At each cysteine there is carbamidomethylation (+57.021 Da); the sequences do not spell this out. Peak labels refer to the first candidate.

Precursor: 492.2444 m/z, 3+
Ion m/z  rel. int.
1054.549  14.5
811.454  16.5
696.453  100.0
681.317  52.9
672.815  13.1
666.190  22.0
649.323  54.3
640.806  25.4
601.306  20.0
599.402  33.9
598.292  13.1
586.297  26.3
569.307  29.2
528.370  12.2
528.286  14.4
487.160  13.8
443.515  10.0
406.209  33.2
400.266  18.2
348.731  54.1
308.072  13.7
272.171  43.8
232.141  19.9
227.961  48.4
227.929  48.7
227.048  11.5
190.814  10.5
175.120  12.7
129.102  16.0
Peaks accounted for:
mz,ion
129.10,y1-H2O
348.73,y6^2
400.27,y3
528.37,y4
569.31,y10-CH4SO^2
599.40,y5
601.31,y10^2
649.32,y11-CH4SO^2
672.82,y11-NH3^2
681.32,y11^2
696.45,y6
1054.55,y9
Rank 1: ICM[Oxidation]NEDPAKRPK
P(correct): 0.99
Other possibilities: none
Chemical formula: C60H103N19O20S2 | Calculated mass: 1473.7068 Da | Share of listed intensity explained: 52% | Bond coverage: 7 of 11 | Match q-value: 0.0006 | Observed mass: 1473.711 Da

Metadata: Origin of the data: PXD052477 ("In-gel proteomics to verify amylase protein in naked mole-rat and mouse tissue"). Species listed for the study: Mus musculus and Heterocephalus glaber. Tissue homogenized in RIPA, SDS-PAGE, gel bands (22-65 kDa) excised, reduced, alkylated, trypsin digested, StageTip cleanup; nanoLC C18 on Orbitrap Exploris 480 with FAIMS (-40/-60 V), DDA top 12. Experimental condition: extract: in-gel tryptic digest. The peptides result from digestion with trypsin. Instrument: Orbitrap Exploris 480; fragmentation: HCD.